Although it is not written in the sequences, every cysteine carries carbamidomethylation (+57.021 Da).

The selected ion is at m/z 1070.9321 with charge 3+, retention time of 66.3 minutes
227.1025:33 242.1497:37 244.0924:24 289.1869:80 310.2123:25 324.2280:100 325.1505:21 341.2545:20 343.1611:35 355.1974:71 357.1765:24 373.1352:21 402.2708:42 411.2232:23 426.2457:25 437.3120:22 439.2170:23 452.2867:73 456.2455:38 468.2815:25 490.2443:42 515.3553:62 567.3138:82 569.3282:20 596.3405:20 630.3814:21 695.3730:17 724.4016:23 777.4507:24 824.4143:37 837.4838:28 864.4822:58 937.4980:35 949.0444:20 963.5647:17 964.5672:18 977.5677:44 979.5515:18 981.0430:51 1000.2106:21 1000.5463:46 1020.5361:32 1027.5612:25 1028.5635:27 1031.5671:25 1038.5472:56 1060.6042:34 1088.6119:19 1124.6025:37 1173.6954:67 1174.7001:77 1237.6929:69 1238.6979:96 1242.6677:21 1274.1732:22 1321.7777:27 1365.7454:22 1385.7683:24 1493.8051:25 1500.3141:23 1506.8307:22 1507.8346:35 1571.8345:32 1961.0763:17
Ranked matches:
- LVPLLQDQELTPEKIQQLM[Oxidation]LSFDLLAAK (99%)
Elemental formula: C146H244N34O44S
Calculated mass: 3209.7621 Da
Intensity explained: 63%
Backbone bonds with an ion: 16 of 27
Protein: Lipoprotein (VSAL_I2040, B6EHR3)
Protein positions: 291-318
Protein's organism: Aliivibrio salmonicida
Precursor neutral mass: 3209.774 Da
Order taken from the database: L1-V2, L4-Q6, D7-L10, P12-I15, A26-K28
Assignments: 289.19 y3; 310.21 b3; 324.23 int PLL; 355.20 int PEK; 357.18 int LQD; 373.14 int DQE; 402.27 y4; 452.29 int PLLQ; 468.28 int PEKI; 515.36 y5; 567.31 int PLLQD; 596.34 int PEKIQ; 630.38 y6; 695.37 int PLLQDQ; 724.40 int PEKIQQ; 777.45 y7; 864.48 y8; 949.04 y17-CH4SO 2+; 977.57 y9; 981.04 y17 2+; 1000.21 y26 3+; 1000.55 y26 3+ isotope; 1031.57 y18 2+; 1060.60 y10-CH4SO; 1124.60 y10; 1173.70 y11-CH4SO; 1174.70 y11-CH4SO isotope; 1237.69 y11; 1238.70 y11 isotope; 1274.17 y22 2+; 1365.75 y12; 1493.81 y13; 1961.08 y17
Apparently also in the isolation window: QVDILGEFPLPVEVIPM[Oxidation]AR (2+), giving 343.16 b3; 456.25 b4; 490.24 y4; 569.33 b5; 1027.56 y9

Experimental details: The analysed material came from Aliivibrio salmonicida LFI1238. The proteins had been digested by trypsin. Instrument used: Q Exactive. Fragmentation used: HCD.